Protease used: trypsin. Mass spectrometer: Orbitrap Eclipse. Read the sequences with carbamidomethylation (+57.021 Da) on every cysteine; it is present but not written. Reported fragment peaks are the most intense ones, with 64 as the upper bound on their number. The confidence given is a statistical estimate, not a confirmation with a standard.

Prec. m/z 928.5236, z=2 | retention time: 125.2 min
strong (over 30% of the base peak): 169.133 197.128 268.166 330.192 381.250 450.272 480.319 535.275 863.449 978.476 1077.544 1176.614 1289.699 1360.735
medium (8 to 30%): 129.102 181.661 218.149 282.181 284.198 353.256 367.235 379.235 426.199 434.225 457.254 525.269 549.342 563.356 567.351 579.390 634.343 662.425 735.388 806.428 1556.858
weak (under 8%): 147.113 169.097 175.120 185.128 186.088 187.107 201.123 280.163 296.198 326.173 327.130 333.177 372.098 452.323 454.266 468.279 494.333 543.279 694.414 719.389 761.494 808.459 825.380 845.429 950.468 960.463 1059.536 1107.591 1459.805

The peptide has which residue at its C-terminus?
It is lysine (K).

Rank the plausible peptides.
VSLPVALVVDGATVTTDAK (secure)

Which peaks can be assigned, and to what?
129.102 is y(1)-H2O; 147.113 is y(1); 169.097 is b(2)-H2O; 169.133 is internal PV-CO; 185.128 is internal AL; 187.107 is b(2); 197.128 is internal PV; 201.123 is y(2)-NH3; 218.149 is y(2); 268.166 is internal PVA; 282.181 is b(3)-H2O; 284.198 is internal VAL; 333.177 is y(3); 379.235 is b(4)-H2O; 381.250 is internal LPVA; 434.225 is y(4); 480.319 is internal PVALV; 535.275 is y(5); 549.342 is b(6)-H2O; 567.351 is b(6); 579.390 is internal PVALVV; 634.343 is y(6); 662.425 is b(7)-H2O; 735.388 is y(7); 761.494 is b(8)-H2O; 806.428 is y(8); 863.449 is y(9); 960.463 is y(10)-H2O; 978.476 is y(10); 1059.536 is y(11)-H2O; 1077.544 is y(11); 1176.614 is y(12); 1289.699 is y(13); 1360.735 is y(14); 1459.805 is y(15); 1556.858 is y(16)